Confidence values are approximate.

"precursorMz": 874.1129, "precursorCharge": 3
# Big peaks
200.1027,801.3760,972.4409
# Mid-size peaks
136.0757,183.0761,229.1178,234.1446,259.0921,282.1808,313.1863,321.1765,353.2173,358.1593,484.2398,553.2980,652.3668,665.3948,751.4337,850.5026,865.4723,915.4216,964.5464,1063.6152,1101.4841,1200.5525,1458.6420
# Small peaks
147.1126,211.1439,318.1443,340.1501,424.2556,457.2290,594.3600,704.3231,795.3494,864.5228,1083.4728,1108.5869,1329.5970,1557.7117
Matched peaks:
ion	m/z
y1	147.1126
y2	234.1446
y3	321.1765
y4	484.2398
y6	704.3231
y7	801.3760
y8	915.4216
y9	972.4409
y10	1101.4841
y11	1200.5525
y12	1329.5970
y13	1458.6420
y14	1557.7117
b2	200.1027
b3	313.1863
b6	594.3600
b7	665.3948
b9	865.4723
b10	964.5464
b11	1063.6152
y10-H2O	1083.4728
b2-NH3	183.0761
internal LP	211.1439
internal EV	229.1178
internal EE	259.0921
internal PLA	282.1808
internal PGY	318.1443
internal VEE-H2O	340.1501
internal PLAA	353.2173
internal VEE	358.1593
internal PLAAA	424.2556
internal VVEE	457.2290
internal PLAAAE	553.2980
Y immonium	136.0757
Best match: AQLPLAAAEVVVEEVEGNPGYYSSK
Match confidence: 99%
Molecular formula: C117H182N28O40 | Monoisotopic mass: 2619.3068 Da | Intensity explained: 90% | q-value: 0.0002 | Protein match: EvpB family type VI secretion protein (THSYN_32550, A0A2K8UJH5) | Protein positions: 448-472 | Species: Candidatus Thiodictyon | Stretches of unproven order: A1-Q2, P4-A6, A8-E9, G20-Y21

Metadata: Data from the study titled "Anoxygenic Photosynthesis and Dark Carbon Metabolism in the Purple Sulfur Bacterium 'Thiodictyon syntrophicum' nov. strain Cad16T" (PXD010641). Biological source: Candidatus Thiodictyon syntrophicum str. Cad16. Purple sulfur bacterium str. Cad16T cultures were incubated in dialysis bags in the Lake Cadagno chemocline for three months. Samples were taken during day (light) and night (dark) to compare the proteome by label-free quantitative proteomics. Recorded for this sample: strain: Cad16T; genome: GCA_002813775.1; material: cells from in situ dialysis bag culture; medium: autotrophic Pfennig's medium II; setting: Lake Cadagno chemocline, in situ. Proteins were digested with trypsin. Which instrument and fragmentation? Q Exactive and HCD.